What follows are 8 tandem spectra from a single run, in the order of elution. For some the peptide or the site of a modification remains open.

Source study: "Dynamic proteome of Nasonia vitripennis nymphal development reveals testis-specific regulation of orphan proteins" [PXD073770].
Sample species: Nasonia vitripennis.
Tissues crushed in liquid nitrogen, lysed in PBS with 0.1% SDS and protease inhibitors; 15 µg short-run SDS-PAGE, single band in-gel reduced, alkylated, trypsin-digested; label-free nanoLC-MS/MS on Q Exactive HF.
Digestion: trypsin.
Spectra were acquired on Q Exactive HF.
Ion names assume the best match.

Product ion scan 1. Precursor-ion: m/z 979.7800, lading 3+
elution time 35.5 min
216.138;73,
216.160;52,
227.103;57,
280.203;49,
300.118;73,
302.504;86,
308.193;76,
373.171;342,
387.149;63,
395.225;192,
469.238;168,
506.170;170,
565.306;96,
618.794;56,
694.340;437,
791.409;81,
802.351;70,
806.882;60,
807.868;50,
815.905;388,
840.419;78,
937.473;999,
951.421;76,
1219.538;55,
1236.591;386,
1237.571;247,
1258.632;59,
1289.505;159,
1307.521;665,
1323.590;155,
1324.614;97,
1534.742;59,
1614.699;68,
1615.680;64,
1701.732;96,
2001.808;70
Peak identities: y3 373.171, y7 840.419, y8 937.473, y8^2 469.238, y11 1236.591, y11^2 618.794, y15^2 815.905, y25^2 1324.614, b5 506.170, b13 1307.521, b16 1614.699, b16^2 807.868, b17 1701.732, y11-NH3 1219.538, b13-H2O 1289.505, internal EP 227.103, internal PSD 300.118, internal PPI 308.193, internal SPSD 387.149, internal PPIS 395.225, internal PPKNQ 565.306
Assignment: DSSDTKPDGSSTEPPISPSDPPKNQPEQ
Match probability: 0.90

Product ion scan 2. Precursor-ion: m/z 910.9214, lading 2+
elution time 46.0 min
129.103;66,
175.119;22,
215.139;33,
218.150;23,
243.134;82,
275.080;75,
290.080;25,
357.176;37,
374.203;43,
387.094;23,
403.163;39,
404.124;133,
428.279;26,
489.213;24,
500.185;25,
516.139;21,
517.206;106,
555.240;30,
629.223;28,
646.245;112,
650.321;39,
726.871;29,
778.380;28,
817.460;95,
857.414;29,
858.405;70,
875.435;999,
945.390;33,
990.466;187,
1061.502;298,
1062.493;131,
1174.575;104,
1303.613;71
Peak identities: y2 218.150, y6 650.321, y8 778.380, y9 875.435, y10 990.466, y11 1061.502, y12 1174.575, y13 1303.613, b2 243.134, b3 357.176, b4 517.206, b5 646.245, b8 945.390, y1-H2O 129.103, y9-NH3 858.405, b4-NH3 500.185, b5-NH3 629.223, a2 215.139, a4 489.213, internal NC(+57.02) 275.080, internal C(+57.02)E 290.080, internal C(+57.02)EI 403.163, internal ENC(+57.02) 404.124
Assignment: LENC(+57.02)EIADPGANNGFAK selected as M+1
Match probability: 0.99

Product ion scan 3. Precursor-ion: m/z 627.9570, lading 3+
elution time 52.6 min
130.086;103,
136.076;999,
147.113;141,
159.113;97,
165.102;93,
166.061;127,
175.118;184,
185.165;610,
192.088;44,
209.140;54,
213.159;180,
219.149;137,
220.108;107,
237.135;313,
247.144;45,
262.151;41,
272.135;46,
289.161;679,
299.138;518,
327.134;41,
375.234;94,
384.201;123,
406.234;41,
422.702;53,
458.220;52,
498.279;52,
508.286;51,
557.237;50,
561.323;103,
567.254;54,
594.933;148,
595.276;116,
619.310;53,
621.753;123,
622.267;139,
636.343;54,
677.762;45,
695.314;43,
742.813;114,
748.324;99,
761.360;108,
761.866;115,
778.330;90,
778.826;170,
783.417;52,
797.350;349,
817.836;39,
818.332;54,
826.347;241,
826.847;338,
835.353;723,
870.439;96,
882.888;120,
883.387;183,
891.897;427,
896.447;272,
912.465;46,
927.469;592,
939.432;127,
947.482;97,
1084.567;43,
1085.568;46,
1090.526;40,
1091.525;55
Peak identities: y1 175.118, y2 289.161, y4 567.254, y5 695.314, y7 939.432, y12^2 742.813, y13^2 778.330, y14^2 835.353, y14^3 557.237, y15^2 891.897, y15^3 594.933, b2 213.159, b14^2 797.350, y2-NH3 272.135, y11-NH3^2 677.762, y14-H2O^2 826.347, y14-NH3^2 826.847, y15-H2O^2 882.888, y15-NH3^2 883.387, a2 185.165, Imm-Y 136.076
Assignment: VLNAIEGHAPFQYDNR plus a calcium ion in place of two protons (+37.947 Da), site not determined
Match probability: 0.90

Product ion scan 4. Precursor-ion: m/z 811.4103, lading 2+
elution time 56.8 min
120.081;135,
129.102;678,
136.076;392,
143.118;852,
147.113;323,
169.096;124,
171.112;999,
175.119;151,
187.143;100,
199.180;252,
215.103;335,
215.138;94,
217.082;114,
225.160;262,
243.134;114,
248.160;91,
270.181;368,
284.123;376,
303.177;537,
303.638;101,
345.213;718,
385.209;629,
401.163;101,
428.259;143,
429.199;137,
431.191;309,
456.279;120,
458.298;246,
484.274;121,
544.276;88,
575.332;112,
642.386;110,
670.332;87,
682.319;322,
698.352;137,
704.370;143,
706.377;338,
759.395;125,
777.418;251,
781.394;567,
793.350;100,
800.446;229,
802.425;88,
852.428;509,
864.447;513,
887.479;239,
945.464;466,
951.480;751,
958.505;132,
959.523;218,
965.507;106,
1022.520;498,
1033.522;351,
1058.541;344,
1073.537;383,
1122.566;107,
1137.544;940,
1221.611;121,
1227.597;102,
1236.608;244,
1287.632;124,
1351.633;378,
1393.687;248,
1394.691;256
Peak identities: y1 147.113, y2 248.160, y3 345.213, y4 458.298, y6 706.377, y7 777.418, y8 864.447, y9 951.480, y10 1022.520, y11 1137.544, y12 1236.608, y13 1351.633, b2 171.112, b3 270.181, b4 385.209, b5 484.274, b7 670.332, y1-H2O 129.102, y7-H2O 759.395, y8-CH4SO 800.446, y9-CH4SO 887.479, y13-CH4SO 1287.632, a2 143.118, a5 456.279, internal VD 215.103, internal DVDA 401.163, internal VDVD 429.199
Assignment: GIVDVDASSATM(+15.99)LPTK selected as M+1
Match probability: 0.99

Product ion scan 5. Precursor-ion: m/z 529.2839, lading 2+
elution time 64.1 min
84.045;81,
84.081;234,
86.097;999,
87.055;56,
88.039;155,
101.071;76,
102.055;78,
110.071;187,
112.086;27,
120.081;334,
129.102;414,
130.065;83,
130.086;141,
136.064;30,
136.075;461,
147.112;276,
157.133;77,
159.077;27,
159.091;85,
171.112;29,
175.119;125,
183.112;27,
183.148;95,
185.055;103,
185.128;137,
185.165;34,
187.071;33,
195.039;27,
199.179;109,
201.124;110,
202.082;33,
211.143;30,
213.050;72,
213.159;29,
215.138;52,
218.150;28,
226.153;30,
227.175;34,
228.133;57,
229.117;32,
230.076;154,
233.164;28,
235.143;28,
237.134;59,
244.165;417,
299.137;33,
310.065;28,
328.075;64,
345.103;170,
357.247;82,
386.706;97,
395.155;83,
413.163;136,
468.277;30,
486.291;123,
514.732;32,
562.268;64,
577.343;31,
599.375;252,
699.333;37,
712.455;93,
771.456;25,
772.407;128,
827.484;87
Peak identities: y1 147.112, y2 244.165, y3 357.247, y4 486.291, y5 599.375, y6 712.455, y7 827.484, b2 230.076, b3 345.103, y1-H2O 129.102, y1-NH3 130.086, y2-H2O 226.153, y4-H2O 468.277, b2-NH3 213.050, b3-NH3 328.075, a1 88.039, a2 202.082, internal LP-CO 183.148, internal LI-CO 199.179, internal DL-CO 201.124, internal LP 211.143, internal LI 227.175, internal DL 229.117, Imm-E-H2O 84.045, Imm-K-NH3 84.081, Imm-L/I 86.097, Imm-N 87.055, Imm-E 102.055
Assignment: DNDLIELPK selected as M+1
Match probability: 0.99

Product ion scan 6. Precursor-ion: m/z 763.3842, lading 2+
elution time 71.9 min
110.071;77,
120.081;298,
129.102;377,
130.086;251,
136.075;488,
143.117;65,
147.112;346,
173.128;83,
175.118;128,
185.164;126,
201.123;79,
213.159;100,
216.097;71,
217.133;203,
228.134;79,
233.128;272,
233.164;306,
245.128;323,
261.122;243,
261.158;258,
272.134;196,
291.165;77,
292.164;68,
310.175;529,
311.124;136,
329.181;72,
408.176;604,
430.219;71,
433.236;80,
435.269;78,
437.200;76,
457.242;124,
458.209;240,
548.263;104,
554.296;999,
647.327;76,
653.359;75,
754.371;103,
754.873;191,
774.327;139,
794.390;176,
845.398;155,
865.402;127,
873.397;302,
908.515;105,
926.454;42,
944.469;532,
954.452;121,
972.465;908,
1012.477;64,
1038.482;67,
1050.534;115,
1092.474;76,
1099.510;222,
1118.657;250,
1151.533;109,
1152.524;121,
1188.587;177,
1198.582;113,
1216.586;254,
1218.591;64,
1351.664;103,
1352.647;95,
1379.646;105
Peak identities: y1 147.112, y2 310.175, y3 457.242, y4 554.296, y5 653.359, b2 272.134, b3 458.209, b5 774.327, b6 873.397, b6^2 437.200, b7 972.465, b9 1216.586, b10 1379.646, y1-H2O 129.102, y1-NH3 130.086, y2-H2O 292.164, b7-H2O 954.452, b9-H2O 1198.582, a3 430.219, a6 845.398, a7 944.469, a9 1188.587, prec-H2O^2 754.371, prec-NH3^2 754.873, internal PF-CO 217.133, internal PF 245.128, Imm-F 120.081, Imm-Y 136.075
Assignment: RDWW(+15.99)NVVPFYK
Match probability: 0.70

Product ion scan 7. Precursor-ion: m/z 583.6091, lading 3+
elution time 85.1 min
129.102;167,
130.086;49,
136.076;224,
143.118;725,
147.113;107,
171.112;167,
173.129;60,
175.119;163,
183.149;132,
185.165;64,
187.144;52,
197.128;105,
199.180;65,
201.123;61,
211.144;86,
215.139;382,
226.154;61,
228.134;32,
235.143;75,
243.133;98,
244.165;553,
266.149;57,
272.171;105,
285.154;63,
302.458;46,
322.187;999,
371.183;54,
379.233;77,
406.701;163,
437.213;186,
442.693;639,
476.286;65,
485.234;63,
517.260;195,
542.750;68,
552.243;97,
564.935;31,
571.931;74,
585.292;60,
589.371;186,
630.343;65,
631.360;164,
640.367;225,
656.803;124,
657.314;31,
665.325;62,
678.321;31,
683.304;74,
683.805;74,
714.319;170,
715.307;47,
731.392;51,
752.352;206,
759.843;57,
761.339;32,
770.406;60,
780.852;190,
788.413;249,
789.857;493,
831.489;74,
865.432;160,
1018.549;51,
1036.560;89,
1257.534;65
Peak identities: y1 175.119, y2 322.187, y3 437.213, y4 552.243, y5 665.325, y6 752.352, y7 865.432, y11^2 683.304, y13^2 761.339, y14^2 789.857, b2 171.112, b3 228.134, b4 285.154, y14-H2O^2 780.852, a2 143.118, internal LS-CO 173.129, internal LS 201.123, Imm-Y 136.076, y11^2 M+1 683.805
Assignment: GLGGVAIYDLSLDDFR, carrying a calcium ion in place of two protons (+37.947 Da) at an undetermined site
Match probability: 0.90

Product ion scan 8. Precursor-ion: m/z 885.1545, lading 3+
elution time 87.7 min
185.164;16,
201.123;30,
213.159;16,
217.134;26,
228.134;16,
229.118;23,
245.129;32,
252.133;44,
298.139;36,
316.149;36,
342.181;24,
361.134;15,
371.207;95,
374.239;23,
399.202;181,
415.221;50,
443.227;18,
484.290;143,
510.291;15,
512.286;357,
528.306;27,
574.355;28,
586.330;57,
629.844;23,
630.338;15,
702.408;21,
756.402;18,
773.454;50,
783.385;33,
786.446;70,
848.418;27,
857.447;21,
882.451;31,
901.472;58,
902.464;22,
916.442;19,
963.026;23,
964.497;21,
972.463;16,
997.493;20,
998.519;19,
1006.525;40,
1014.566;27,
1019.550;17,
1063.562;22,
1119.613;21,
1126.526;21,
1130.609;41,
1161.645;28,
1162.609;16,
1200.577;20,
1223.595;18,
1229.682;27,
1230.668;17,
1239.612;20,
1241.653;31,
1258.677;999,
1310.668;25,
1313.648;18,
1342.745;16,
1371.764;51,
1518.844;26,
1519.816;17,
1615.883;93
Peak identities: y3 374.239, y5 574.355, y6 702.408, y7 773.454, y10 1130.609, y11 1229.682, y12 1342.745, y18^2 1006.525, y20^2 1119.613, b3 316.149, b4 415.221, b5 528.306, b12 1310.668, b3-H2O 298.139, b5-H2O 510.291, b9-H2O 964.497
Assignment: DSIVLLPDEKEALVDELAQSLNLK selected as M+1
Match probability: 0.90